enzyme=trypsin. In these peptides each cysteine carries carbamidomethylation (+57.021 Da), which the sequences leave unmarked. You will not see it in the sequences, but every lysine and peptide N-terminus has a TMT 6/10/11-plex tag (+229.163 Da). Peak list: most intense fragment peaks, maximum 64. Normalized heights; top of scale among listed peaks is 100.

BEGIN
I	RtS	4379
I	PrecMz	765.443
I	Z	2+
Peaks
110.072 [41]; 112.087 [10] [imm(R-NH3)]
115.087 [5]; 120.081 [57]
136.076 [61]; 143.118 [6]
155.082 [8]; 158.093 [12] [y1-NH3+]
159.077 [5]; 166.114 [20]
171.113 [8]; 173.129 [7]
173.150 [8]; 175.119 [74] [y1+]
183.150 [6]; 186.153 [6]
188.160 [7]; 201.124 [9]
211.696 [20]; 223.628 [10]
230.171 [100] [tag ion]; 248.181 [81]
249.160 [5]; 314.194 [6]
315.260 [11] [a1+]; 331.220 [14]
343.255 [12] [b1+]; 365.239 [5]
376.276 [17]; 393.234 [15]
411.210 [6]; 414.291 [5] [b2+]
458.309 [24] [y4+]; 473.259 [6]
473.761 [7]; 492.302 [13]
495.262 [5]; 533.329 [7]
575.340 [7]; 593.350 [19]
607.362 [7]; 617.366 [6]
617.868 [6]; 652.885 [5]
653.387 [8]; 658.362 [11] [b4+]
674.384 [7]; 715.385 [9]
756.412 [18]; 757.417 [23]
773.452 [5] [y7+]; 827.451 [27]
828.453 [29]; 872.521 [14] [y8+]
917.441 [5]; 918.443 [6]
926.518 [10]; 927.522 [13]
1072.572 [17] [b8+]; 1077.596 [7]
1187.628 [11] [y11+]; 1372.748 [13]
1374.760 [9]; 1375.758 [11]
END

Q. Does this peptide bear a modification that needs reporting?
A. No modifications to list.

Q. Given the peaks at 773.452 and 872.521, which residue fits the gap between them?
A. That is a gap of 99.069, so it matches valine (V) (residue mass 99.068).

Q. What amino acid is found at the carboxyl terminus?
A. Arginine [R].

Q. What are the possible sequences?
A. LAEDVSLDVIAR
How sure: confident, 99%
Alternative assignments: nothing close

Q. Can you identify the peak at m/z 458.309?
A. That peak, m/z 458.309, is y4+: the last 4 residues (VIAR), charge 1+.

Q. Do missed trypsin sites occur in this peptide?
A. The peptide contains none.

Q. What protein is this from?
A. ATP-dependent zinc metalloprotease FtsH (ftsH, Q31PP7), residues 362 to 373.

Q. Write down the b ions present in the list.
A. b1, b2, b4 and b8.